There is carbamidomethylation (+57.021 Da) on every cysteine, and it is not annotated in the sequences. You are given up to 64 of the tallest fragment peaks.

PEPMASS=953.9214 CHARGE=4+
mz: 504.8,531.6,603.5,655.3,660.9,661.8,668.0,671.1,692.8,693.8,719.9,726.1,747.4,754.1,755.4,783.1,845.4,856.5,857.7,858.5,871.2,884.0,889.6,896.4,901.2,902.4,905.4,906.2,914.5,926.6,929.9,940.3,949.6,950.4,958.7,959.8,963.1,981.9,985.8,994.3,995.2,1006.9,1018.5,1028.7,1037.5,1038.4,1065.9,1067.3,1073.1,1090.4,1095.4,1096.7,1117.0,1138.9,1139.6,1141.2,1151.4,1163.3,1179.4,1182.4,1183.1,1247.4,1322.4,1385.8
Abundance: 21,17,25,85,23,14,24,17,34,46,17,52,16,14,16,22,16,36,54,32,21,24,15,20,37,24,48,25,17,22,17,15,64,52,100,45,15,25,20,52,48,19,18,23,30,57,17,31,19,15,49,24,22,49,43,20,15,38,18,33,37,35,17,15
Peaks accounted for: 755.4 is y7, 857.7 is y17(2+), 901.2 is y18(2+), 958.7 is y19(2+), 994.3 is y20(2+), 1037.5 is y21(2+), 1095.4 is y22(2+), 1138.9 is y23(2+), 1182.4 is y24(2+), 1018.5 is b9, 726.1 is b13(2+), 1006.9 is b19(2+), 1179.4 is b22(2+), 1028.7 is y21-H2O(2+), 940.3 is b18-H2O(2+)
Possible peptides: {"AEKPM(ox)DNSESSEESSDSADSEEAPAAM(ox)TAAQAKPALK": "highly likely"}
Modifications: oxidation on M5 and oxidation on M27; Calculated mass: 3811.6524 Da; Precursor error: +1.1 ppm; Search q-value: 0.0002; From protein: Treacle protein (TCOF1, Q13428); Residues whose order the peaks leave open: A1-E9, S10-E13, A23-A30, Q31-K37

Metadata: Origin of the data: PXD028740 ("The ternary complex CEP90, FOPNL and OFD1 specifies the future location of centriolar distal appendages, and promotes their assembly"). The sample originates from Homo sapiens. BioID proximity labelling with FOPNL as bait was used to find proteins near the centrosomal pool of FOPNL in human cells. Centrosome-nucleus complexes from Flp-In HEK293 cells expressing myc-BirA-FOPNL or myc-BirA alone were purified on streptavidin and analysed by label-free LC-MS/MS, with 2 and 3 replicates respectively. Experimental condition: strain: HEK293 Flp-In T-REx; material: centrosome-nucleus complexes; extract: streptavidin pull-down (BioID). Proteins were subjected to digestion with trypsin. The instrument was Orbitrap Fusion, and the fragmentation method was CID. Expect fragment mass errors of up to 0.5 m/z.